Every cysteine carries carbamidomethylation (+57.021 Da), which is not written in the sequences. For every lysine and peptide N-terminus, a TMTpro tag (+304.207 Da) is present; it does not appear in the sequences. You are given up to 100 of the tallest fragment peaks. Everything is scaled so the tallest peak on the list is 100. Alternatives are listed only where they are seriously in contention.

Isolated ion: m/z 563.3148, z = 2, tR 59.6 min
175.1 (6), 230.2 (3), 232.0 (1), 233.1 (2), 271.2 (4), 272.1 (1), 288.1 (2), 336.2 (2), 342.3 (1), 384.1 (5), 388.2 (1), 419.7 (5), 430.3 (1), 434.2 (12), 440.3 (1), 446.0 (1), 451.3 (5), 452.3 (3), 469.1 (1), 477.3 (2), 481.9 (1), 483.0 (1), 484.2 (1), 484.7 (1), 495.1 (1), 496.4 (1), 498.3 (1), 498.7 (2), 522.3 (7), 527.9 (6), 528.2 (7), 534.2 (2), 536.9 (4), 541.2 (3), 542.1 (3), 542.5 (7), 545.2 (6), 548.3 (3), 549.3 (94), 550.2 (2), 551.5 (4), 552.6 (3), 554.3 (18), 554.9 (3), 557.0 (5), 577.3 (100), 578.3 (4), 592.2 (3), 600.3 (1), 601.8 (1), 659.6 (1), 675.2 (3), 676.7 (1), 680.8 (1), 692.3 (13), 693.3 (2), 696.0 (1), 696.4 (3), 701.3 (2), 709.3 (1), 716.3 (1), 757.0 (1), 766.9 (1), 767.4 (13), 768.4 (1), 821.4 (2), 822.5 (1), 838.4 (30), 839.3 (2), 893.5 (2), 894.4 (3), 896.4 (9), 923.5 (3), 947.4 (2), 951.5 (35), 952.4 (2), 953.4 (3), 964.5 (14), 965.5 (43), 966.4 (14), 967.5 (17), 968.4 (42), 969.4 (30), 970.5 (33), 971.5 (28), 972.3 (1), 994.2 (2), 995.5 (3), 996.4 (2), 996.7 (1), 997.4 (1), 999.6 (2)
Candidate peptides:
1) EDFAAIR: 0.95
Calculated mass: 1124.6151 Da | Mass error: -0.0 ppm | Share of listed intensity explained: 47% | Bond coverage: 6 of 6 | Order not fixed by the main ion series: none
Fragment matches:
  175.1 y1
  271.2 y2-NH3
  434.2 b1
  549.3 b2
  550.2 b2 isotope
  554.3 precursor-H2O²⁺
  577.3 y5
  578.3 y5 isotope
  692.3 y6
  693.3 y6 isotope
  696.4 b3
  767.4 b4
  768.4 b4 isotope
  838.4 b5
  839.3 b5 isotope
  951.5 b6
  952.4 b6 isotope

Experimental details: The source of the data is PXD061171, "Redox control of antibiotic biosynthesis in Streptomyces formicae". The specimen is from Streptomyces formicae. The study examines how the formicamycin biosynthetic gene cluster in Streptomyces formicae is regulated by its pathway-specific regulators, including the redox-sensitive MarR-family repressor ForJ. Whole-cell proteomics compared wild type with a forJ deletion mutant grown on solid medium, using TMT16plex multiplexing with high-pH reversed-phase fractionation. Experimental condition: material: whole-cell biomass; medium: SFM agar; time: 5 days growth. Protease used: trypsin. The instrument in this experiment was Orbitrap Eclipse; ions were fragmented by CID. Fragment tolerance: 0.5 m/z.